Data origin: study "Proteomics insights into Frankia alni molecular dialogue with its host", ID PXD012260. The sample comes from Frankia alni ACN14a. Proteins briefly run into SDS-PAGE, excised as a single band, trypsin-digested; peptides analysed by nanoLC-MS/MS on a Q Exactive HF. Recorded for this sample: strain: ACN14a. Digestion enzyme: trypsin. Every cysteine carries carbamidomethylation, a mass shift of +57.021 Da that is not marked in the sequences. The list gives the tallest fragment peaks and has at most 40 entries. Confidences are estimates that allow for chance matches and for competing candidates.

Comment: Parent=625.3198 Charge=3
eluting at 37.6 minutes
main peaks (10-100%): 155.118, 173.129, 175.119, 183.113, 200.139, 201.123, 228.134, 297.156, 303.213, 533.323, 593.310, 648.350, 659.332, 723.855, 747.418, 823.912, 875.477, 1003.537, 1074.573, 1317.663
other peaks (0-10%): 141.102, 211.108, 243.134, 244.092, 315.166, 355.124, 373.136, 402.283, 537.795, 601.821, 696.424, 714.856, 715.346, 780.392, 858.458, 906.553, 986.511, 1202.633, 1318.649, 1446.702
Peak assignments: y_1 +R = 175.119, y_2 +K = 303.213, y_3 +V = 402.283, y_4 +M = 533.323, y_5 +D = 648.350, y_6 +V = 747.418, y_7 +Q = 875.477, y_8 +Q = 1003.537, y_9 +A = 1074.573, y_9(2+) = 537.795, y_10 +Q = 1202.633, y_10(2+) = 601.821, y_11 +D = 1317.663, y_11(2+) = 659.332, y_12 +E = 1446.702, y_12(2+) = 723.855, y_13(2+) +I = 780.392, y_14(2+) +S = 823.912, b_2 +NL = 228.134, b_3 +S = 315.166, y_7-NH3 = 858.458, y_8-NH3 = 986.511, y_10-NH3(2+) = 593.310, y_12-H2O(2+) = 714.856, y_12-NH3(2+) = 715.346, b_2-NH3 = 211.108, b_3-H2O = 297.156, a_2 = 200.139, internal LS-CO = 173.129, internal LS-H2O = 183.113, internal LS = 201.123, internal IE = 243.134, internal DQ = 244.092, internal EDQ-H2O = 355.124, internal EDQ = 373.136
Call: NLSIEDQAQQVDMVKR - 0.99
Molecular formula: C77H132N24O28S | Theoretical neutral mass: 1872.9364 Da | Intensity explained: 93% | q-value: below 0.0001 | Protein's organism: Frankia alni | Precursor neutral mass: 1872.938 Da